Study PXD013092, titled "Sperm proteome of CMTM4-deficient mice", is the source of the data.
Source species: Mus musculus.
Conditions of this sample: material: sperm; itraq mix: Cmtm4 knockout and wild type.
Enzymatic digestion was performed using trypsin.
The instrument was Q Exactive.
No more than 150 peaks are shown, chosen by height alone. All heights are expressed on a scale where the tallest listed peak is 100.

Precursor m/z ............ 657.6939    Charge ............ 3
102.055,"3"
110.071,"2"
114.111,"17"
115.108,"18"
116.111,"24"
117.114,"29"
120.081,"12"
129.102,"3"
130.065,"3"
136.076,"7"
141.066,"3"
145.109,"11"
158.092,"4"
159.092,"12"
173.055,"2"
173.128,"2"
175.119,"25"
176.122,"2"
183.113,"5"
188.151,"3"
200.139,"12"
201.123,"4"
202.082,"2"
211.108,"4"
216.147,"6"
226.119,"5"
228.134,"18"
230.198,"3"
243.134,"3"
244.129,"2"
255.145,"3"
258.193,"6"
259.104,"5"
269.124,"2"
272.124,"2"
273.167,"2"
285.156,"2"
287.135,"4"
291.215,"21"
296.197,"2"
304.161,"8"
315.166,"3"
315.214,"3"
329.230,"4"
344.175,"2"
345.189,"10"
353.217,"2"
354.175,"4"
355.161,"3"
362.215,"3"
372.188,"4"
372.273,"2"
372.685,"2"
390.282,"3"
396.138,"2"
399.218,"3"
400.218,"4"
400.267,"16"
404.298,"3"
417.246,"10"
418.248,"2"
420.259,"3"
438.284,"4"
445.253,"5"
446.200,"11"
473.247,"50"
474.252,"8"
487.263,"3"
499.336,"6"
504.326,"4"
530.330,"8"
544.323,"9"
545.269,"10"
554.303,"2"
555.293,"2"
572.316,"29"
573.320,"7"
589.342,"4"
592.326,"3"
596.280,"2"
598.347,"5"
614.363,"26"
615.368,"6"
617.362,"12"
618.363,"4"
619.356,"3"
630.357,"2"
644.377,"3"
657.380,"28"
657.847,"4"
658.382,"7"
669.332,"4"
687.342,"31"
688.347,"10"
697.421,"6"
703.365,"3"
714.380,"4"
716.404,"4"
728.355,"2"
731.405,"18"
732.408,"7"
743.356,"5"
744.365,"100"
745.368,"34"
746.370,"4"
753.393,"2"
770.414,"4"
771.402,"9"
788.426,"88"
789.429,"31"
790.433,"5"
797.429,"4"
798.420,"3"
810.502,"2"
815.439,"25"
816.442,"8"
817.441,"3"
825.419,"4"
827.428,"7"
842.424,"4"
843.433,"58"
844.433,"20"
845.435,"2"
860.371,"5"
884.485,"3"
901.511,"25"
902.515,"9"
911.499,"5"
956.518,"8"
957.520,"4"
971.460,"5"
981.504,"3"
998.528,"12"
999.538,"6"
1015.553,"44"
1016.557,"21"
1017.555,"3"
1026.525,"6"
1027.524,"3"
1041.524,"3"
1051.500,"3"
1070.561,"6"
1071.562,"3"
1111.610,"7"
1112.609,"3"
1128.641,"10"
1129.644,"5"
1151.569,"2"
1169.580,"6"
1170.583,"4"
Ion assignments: 102.055 = imm(E); 114.111 = reporter; 115.108 = reporter; 116.111 = reporter; 117.114 = reporter; 145.109 = tag ion; 158.092 = y1-NH3; 173.055 = int. DG; 173.128 = int. SL-CO; 175.119 = y1; 176.122 = y1 M+1; 183.113 = int. SL-H2O; 188.151 = a1; 200.139 = int. QV-CO; 201.123 = int. SL; 202.082 = int. NS; 216.147 = b1; 228.134 = int. QV; 243.134 = int. IE; 259.104 = int. GNS; 272.124 = int. VDG; 285.156 = int. NLG; 287.135 = y2-NH3; 304.161 = y2; 315.166 = int. NSL; 345.189 = b2; 372.188 = int. LGNS; 400.218 = y3-NH3; 417.246 = y3; 418.248 = y3 M+1; 445.253 = a3; 473.247 = b3; 474.252 = b3 M+1; 530.330 = y4; 544.323 = a4; 554.303 = b4-H2O; 555.293 = b4-NH3; 572.316 = b4; 573.320 = b4 M+1; 614.363 = y11(2+); 617.362 = y5; 618.363 = y5 M+1; 669.332 = b5-H2O; 687.342 = b5; 688.347 = b5 M+1; 714.380 = y6-NH3; 731.405 = y6; 732.408 = y6 M+1; 744.365 = b6; 745.368 = b6 M+1; 746.370 = b6 M+2; 770.414 = y7-H2O; 771.402 = y7-NH3; 788.426 = y7; 789.429 = y7 M+1; 790.433 = y7 M+2; 815.439 = a7; 816.442 = a7 M+1; 817.441 = a7 M+2; 825.419 = b7-H2O; 843.433 = b7; 844.433 = b7 M+1; 845.435 = b7 M+2; 884.485 = y8-NH3; 901.511 = y8; 902.515 = y8 M+1; 956.518 = b8; 957.520 = b8 M+1; 998.528 = y9-NH3; 999.538 = y9-NH3 M+1; 1015.553 = y9; 1016.557 = y9 M+1; 1017.555 = y9 M+2; 1070.561 = b9; 1071.562 = b9 M+1; 1111.610 = y10-NH3; 1112.609 = y10-NH3 M+1; 1128.641 = y10; 1129.644 = y10 M+1
Peptide candidates:
1. [iTRAQ4plex]-AEQVDGVINLGNSLIER, 0.99
Modified residues: an iTRAQ 4-plex tag on the N-terminus; Chemical formula: C81[13C]3H143N24[15N]O29; Calculated monoisotopic mass: 1970.0555 Da; Mass error: +2.2 ppm; Intensity explained: 75%; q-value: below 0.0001; Residues the ladder does not order: none